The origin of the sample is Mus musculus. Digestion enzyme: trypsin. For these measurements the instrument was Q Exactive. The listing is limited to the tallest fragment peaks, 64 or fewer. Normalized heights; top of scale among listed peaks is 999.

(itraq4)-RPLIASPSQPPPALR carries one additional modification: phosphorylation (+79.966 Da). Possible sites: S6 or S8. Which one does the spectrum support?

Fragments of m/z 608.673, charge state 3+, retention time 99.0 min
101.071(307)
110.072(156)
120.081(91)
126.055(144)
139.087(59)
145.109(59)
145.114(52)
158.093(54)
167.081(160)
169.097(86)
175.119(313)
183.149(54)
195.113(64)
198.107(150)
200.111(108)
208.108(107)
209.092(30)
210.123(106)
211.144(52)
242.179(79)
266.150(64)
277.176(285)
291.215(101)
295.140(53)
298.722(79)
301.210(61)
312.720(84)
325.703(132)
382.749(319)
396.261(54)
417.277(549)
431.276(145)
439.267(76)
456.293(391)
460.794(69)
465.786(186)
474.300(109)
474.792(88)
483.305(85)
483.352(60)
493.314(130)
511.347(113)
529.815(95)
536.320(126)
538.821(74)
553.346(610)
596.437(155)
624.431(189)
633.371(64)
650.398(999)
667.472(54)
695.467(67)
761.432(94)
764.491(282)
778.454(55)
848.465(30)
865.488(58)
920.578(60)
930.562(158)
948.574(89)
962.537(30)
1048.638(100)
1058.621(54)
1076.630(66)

The site turns out to be S6: (itraq4)-RPLIAS(ph)PSQPPPALR. The signal assigned to y8 at 865.488 and y9 at 962.537 is compatible with S6 and not with S8.

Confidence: near certain, 99%
Fragment ions: 101.071 is immonium Q, 145.109 is cleaved tag, 158.093 is y1-NH3, 169.097 is int. PA, 175.119 is y1, 183.149 is int. PL-CO, 195.113 is int. PP, 211.144 is int. PL, 266.150 is int. PPA, 277.176 is y5 2+, 301.210 is b1, 312.720 is b4 2+, 325.703 is y6 2+, 382.749 is b6-H3PO4 2+, 431.276 is b7-H3PO4 2+, 439.267 is y4-NH3, 456.293 is y4, 474.792 is b8-H3PO4 2+, 483.352 is a3, 511.347 is b3, 536.320 is y5-NH3, 538.821 is b9-H3PO4 2+, 553.346 is y5, 596.437 is a4, 624.431 is b4, 633.371 is y6-NH3, 650.398 is y6, 667.472 is a5, 695.467 is b5, 761.432 is y7-NH3, 764.491 is b6-H3PO4, 778.454 is y7, 848.465 is y8-NH3, 865.488 is y8, 948.574 is b8-H3PO4, 962.537 is y9, 1076.630 is b9-H3PO4